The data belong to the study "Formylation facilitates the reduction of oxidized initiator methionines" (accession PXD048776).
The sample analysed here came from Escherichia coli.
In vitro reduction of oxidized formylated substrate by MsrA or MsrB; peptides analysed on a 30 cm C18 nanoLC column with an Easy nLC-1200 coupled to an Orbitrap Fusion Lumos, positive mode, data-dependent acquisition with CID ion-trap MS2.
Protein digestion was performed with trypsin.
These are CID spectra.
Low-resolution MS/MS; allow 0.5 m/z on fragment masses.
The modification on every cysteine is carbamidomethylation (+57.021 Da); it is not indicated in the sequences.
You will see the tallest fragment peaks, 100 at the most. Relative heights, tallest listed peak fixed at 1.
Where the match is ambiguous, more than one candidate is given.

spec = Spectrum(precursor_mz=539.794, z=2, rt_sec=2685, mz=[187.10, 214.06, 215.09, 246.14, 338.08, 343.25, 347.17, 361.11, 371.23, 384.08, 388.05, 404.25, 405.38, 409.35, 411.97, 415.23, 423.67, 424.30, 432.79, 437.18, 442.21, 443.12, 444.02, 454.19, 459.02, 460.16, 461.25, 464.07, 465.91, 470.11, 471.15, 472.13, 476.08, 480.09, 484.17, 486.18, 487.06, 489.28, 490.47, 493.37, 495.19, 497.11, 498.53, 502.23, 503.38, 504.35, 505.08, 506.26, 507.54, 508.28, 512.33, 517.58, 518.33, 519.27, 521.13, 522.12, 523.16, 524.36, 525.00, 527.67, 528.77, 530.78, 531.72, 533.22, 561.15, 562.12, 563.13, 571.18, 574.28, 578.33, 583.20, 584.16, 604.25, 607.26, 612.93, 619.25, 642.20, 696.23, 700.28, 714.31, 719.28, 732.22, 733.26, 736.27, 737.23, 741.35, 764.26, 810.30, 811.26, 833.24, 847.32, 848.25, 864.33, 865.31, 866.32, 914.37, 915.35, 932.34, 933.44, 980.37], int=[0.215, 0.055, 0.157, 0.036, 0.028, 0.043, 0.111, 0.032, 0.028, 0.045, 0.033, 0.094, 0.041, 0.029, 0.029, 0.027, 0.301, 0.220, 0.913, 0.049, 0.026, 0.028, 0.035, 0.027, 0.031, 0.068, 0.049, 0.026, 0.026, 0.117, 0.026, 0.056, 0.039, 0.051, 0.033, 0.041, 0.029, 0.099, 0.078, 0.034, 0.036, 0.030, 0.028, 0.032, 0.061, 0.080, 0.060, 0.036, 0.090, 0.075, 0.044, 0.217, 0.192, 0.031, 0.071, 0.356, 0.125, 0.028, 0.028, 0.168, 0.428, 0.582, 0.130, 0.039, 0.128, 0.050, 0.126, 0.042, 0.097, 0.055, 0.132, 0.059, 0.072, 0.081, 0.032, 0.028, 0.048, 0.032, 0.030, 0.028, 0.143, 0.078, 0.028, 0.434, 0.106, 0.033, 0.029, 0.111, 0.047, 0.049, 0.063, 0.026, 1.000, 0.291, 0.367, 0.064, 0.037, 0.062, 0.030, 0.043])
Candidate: TLQEM[Oxidation]LTVK
Certainty: very high
Theoretical neutral mass: 1077.5740 Da; Share of listed intensity explained: 45%; Bonds covered: 8 of 8; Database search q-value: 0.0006; Peptide ends: one end was not made by the enzyme; Stretches of unproven order: none
Marked peaks:
  187.10 a2+
  215.09 b2+
  246.14 y2+
  343.25 b3+
  347.17 y3+
  432.79 y7++
  442.21 y4-H2O+
  454.19 b4-H2O+
  460.16 y4+
  472.13 b4+
  489.28 y8++
  530.78 p-H2O++
  607.26 y5+
  619.25 b5+
  714.31 b6-H2O+
  719.28 y6-NH3+
  732.22 b6+
  733.26 b6+ iso1
  736.27 y6+
  737.23 y6+ iso1
  833.24 b7+
  864.33 y7+
  865.31 y7+ iso1
  914.37 b8-H2O+
  932.34 b8+
  933.44 b8+ iso1